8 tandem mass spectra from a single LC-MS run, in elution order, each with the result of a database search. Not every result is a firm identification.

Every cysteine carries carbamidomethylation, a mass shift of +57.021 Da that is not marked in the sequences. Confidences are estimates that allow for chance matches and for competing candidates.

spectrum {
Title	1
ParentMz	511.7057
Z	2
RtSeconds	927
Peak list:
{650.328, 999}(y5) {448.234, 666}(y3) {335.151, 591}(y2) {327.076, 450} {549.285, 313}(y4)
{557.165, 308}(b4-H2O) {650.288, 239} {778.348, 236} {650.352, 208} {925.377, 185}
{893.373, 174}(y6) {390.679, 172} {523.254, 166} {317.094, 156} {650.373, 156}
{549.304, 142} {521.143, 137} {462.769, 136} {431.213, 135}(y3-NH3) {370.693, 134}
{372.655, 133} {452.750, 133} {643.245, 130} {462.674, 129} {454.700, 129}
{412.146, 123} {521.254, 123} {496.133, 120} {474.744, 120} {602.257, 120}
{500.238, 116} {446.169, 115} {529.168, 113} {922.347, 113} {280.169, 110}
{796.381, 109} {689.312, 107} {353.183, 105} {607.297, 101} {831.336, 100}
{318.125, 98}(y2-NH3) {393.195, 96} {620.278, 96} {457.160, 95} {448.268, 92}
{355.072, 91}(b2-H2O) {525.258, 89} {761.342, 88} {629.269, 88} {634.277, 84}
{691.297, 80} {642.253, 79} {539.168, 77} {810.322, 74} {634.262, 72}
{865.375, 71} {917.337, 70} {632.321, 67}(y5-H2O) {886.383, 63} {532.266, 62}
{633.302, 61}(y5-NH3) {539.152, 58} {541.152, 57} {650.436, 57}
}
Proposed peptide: EY(+79.97)TTICR
Match confidence: 99%
Mods: phosphorylation on Y2; Share of listed intensity explained: 35%; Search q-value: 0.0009; Protein: Interferon-inducible double-stranded RNA-dependent protein kinase activator A (PRKRA, O75569); Species: Homo sapiens; Order not fixed by the main ion series: C6-R7

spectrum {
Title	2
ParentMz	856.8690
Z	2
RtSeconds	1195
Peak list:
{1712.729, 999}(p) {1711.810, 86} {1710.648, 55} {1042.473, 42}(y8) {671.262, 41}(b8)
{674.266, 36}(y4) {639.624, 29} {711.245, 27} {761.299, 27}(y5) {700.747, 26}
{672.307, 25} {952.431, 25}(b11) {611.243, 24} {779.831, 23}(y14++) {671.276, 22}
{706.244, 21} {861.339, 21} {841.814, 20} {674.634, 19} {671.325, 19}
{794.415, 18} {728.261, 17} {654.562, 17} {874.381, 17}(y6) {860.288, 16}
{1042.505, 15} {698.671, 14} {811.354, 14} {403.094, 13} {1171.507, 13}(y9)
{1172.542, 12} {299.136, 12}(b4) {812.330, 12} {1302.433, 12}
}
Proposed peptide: GPSGGGEEPALSQY(+79.97)QR
Match confidence: 85%
Mods: phosphorylation on Y14; Share of listed intensity explained: 69%; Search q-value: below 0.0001; Protein: Nuclear pore complex protein Nup88 (NUP88, Q99567); Species: Homo sapiens; Order not fixed by the main ion series: G1-P2, S3-G4, G5-E7, P9-A10, Q13-R16

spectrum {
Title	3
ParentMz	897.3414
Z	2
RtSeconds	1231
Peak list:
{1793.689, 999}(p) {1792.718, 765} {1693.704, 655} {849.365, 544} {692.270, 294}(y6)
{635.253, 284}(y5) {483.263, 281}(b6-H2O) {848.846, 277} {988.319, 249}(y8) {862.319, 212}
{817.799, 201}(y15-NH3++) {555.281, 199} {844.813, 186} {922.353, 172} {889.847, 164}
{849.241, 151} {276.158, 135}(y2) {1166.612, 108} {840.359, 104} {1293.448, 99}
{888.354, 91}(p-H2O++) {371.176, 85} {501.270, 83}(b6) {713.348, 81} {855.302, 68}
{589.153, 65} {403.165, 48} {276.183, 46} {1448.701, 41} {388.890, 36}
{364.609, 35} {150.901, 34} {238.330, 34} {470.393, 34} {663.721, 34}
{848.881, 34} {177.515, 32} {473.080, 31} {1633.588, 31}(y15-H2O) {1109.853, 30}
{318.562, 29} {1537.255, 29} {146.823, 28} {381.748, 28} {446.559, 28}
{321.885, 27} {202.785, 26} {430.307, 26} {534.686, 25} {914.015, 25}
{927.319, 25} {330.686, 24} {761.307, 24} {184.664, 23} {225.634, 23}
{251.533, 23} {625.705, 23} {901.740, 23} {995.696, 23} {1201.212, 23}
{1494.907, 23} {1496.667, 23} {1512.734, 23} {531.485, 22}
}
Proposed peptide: AASASISSMS(+79.97)EGDEDEK
Match confidence: 75%
Next best: AASASIS(+79.97)SMSEGDEDEK (prob. 10%); AASASISS(+79.97)MSEGDEDEK (prob. 5%)
Protein: Choline-phosphate cytidylyltransferase B (PCYT1B, Q9Y5K3); Species: Homo sapiens

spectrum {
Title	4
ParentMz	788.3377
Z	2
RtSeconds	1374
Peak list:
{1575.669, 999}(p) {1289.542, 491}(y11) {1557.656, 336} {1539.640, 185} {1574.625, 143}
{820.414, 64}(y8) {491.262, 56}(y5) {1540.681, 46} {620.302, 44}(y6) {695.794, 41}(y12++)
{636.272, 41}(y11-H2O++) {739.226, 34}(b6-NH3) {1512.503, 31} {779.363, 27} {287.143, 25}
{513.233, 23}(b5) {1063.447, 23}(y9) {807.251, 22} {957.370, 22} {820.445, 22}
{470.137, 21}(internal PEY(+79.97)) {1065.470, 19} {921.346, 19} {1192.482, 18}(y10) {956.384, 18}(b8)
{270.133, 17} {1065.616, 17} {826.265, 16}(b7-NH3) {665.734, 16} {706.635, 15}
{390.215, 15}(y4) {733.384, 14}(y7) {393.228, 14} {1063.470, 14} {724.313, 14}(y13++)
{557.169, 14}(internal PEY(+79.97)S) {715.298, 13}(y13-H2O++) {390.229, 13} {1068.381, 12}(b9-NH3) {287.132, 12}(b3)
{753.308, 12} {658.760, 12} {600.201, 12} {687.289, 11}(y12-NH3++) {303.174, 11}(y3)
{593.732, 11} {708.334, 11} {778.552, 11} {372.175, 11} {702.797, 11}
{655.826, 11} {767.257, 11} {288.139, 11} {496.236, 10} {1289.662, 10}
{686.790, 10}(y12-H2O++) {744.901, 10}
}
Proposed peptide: QGTPEY(+79.97)SLETSAGR
Match confidence: 99%
Mods: phosphorylation on Y6; Share of listed intensity explained: 64%; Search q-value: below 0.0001; Protein: Homeobox protein Hox-B9 (HOXB9, P17482); Species: Homo sapiens; Order not fixed by the main ion series: A12-R14

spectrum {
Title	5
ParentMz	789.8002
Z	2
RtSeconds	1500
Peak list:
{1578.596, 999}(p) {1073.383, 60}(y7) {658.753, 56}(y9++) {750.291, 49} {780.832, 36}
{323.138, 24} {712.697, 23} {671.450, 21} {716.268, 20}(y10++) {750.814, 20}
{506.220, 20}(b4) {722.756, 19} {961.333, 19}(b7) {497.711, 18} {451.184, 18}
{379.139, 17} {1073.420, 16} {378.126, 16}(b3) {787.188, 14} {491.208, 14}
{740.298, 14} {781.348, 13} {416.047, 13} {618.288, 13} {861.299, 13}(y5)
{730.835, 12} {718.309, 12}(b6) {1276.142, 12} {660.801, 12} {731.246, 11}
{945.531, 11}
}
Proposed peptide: FDDKPDY(+79.97)SY(+79.97)LR
Match confidence: 80%
Next best: FDDKPDY(+79.97)S(+79.97)YLR (prob. 5%)

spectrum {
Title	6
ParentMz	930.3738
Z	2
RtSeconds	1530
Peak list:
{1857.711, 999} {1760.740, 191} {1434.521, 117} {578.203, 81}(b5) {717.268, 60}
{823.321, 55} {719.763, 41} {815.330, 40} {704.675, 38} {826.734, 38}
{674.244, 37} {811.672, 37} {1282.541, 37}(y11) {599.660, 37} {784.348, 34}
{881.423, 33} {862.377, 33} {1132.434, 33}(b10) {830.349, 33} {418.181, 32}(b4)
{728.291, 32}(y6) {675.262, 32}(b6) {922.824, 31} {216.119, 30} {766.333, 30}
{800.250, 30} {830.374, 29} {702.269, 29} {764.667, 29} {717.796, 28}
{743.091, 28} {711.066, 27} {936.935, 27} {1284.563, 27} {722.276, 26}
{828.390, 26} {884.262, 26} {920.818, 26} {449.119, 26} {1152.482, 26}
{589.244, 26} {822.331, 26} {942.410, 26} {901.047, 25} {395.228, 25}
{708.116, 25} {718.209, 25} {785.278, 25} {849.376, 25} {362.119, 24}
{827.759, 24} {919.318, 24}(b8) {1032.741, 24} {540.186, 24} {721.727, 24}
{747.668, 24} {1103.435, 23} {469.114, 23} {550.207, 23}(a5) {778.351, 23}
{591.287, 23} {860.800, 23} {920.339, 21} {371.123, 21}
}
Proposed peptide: SQMACPDENVSS(+79.97)GELR
Match confidence: 45%
Next best: SQMACPDENVS(+79.97)SGELR (prob. 45%)
Protein: CDK5 regulatory subunit-associated protein 2 (CDK5RAP2, Q96SN8); Species: Homo sapiens

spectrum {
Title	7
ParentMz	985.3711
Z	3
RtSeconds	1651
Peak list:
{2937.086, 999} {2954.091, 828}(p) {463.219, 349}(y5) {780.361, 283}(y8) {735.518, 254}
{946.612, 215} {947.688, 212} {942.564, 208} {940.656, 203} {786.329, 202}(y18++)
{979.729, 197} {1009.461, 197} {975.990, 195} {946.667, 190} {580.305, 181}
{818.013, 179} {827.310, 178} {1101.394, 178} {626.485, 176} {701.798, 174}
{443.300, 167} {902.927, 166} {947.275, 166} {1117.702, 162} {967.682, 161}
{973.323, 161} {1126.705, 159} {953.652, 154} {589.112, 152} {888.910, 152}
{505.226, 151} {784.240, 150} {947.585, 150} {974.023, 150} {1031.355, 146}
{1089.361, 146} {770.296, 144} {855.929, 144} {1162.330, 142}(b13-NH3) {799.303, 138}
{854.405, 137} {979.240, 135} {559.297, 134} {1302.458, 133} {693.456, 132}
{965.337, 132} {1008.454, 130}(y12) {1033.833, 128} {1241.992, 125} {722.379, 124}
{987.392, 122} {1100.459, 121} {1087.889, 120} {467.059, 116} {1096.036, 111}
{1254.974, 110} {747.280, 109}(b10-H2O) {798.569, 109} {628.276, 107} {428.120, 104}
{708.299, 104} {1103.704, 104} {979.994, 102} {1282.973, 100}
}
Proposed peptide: GGGGYGGSGDGY(+79.97)NGFGNDGGYGGGGPGYSGGSR
Match confidence: 20%
Next best: GGGGYGGSGDGYNGFGNDGGY(+79.97)GGGGPGYSGGSR (prob. 20%); GGGGY(+79.97)GGSGDGYNGFGNDGGYGGGGPGYSGGSR (prob. 15%)

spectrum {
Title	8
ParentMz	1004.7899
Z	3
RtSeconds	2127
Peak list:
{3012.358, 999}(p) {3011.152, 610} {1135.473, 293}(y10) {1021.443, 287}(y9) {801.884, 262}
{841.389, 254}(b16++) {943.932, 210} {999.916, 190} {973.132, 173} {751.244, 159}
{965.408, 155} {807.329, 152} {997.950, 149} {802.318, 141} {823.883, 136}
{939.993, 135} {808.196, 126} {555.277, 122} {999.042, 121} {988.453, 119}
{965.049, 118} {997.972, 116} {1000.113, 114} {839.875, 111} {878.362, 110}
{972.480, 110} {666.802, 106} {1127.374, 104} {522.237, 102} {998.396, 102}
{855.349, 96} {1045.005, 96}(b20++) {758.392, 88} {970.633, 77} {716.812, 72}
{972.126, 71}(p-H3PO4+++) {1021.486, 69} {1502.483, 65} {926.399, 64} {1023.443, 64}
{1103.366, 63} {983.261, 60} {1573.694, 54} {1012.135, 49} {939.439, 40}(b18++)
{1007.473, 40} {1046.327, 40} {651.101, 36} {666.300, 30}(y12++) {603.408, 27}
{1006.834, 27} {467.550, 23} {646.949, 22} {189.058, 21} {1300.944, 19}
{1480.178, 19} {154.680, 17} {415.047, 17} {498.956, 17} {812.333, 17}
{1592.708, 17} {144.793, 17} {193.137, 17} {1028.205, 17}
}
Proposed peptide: HGGS(+79.97)PQPLATTPLSQEPVNPPSEAS(+79.97)PTR
Match confidence: 30%
Next best: HGGSPQPLATT(+79.97)PLSQEPVNPPSEAS(+79.97)PTR (prob. 10%); HGGS(+79.97)PQPLATTPLSQEPVNPPSEASPT(+79.97)R (prob. 5%)

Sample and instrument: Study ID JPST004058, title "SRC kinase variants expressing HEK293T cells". The specimen is from Homo sapiens. Conditions of this sample: strain: HEK293T; material: cell lysate; extract: TiO2 phosphopeptide enrichment. The proteins underwent trypsin digestion.